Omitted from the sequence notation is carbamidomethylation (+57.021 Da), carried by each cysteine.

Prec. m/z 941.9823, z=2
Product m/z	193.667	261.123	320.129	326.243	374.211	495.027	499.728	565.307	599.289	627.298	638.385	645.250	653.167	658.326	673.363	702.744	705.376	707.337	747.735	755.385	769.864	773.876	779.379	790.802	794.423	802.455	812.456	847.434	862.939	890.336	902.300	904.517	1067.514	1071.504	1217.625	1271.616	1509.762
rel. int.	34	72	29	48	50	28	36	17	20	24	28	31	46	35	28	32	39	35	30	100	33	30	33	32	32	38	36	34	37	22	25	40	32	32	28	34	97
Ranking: none found

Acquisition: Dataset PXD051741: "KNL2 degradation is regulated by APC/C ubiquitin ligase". In terms of species, the sample is from Arabidopsis thaliana. Sample details: extract: IgG bead affinity purification, in-gel tryptic digest. Cleavage enzyme: trypsin. The instrument was maXis.